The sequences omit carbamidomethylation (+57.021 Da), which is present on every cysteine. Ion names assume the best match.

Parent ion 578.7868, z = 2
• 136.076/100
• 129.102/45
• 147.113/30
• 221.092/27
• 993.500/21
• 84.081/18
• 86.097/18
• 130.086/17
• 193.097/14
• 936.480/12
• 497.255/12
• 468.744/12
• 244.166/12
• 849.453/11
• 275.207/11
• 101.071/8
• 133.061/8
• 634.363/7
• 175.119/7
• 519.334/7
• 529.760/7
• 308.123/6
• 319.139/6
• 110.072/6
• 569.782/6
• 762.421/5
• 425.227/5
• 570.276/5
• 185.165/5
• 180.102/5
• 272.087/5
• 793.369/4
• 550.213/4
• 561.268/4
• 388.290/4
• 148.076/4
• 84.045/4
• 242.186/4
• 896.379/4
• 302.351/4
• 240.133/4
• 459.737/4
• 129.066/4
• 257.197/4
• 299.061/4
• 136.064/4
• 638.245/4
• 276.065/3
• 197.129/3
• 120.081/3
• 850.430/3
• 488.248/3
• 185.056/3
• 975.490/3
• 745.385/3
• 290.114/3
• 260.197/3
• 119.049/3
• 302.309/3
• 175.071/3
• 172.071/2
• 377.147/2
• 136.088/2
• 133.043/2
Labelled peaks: 147.113 is y1 +K | 275.207 is y2 +K | 388.290 is y3 +L | 519.334 is y4 +M | 634.363 is y5 +D | 762.421 is y6 +Q | 849.453 is y7 +S | 425.227 is y7²⁺ | 936.480 is y8 +S | 468.744 is y8²⁺ | 993.500 is y9 +G | 497.255 is y9²⁺ | 221.092 is b2 +YG | 308.123 is b3 +S | 638.245 is b6 +SQD | 129.102 is y1-H2O | 130.086 is y1-NH3 | 257.197 is y2-H2O | 745.385 is y6-NH3 | 459.737 is y8-H2O²⁺ | 975.490 is y9-H2O | 488.248 is y9-H2O²⁺ | 290.114 is b3-H2O | 377.147 is b4-H2O | 193.097 is a2 | 569.782 is p-H2O²⁺ | 570.276 is p-NH3²⁺ | 175.071 is internal SS | 242.186 is internal LK | 84.045 is immonium Q-NH3 | 84.081 is immonium K-NH3 | 86.097 is immonium L/I | 101.071 is immonium Q | 136.076 is immonium Y
Rank 1: YGSSQDMLKK [near certain, 99%]
PTMs: none
Mass error: -0.3 ppm
Matched intensity: 77%
Protein match: mitogen-activated protein kinase kinase (QR46_3761, A0A132NQG4)
Precursor neutral mass: 1155.559 Da
Residues the ladder does not order: none

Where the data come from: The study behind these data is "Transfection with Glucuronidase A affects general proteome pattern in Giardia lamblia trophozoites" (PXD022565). The material is from Giardia duodenalis assemblage B. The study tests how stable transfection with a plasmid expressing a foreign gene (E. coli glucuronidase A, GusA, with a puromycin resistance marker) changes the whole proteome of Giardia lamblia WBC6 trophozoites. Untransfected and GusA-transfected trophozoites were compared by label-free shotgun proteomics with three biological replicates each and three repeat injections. The proteins underwent trypsin digestion. Precursors were fragmented using HCD; instrument: Q Exactive HF.